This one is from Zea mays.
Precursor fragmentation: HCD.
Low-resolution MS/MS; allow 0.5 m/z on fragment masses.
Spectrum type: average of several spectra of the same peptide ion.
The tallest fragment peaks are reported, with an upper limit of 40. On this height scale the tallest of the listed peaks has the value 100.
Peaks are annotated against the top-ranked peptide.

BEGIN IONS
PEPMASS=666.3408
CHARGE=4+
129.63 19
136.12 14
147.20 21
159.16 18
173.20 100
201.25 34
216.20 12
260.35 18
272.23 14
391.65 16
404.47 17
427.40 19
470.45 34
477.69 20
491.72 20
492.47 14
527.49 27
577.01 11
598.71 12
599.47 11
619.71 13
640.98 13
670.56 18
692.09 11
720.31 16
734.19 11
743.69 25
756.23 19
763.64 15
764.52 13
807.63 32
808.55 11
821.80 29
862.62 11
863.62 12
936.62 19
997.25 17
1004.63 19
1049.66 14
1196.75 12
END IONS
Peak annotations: 147.20 = y1 +K; 260.35 = y2 +L; 470.45 = y4 +PL; 599.47 = y5 +E; 670.56 = y6 +A; 807.63 = y7 +H; 404.47 = y7 2+; 936.62 = y8 +E; 1049.66 = y9 +L; 1196.75 = y10 +F; 720.31 = y12 2+ +GW; 756.23 = y13 2+ +A; 743.69 = y20 3+; 821.80 = y22 3+ +AY; 201.25 = b2 +TV; 272.23 = b3 +A; 527.49 = b10 2+; 577.01 = b11 2+ +V; 640.98 = b13 2+ +AG; 734.19 = b14 2+ +W; 997.25 = b18 2+; 173.20 = a2; 692.09 = y11 2+ or y19-H2O 3+; 136.12 = imm(Y); 159.16 = imm(W); 808.55 = y7 M+1
Rank 1: TVAYHESGHAVAGWFLEHAEPLLK
Match probability: 99%
Mods: none; Chemical formula: C124H180N32O34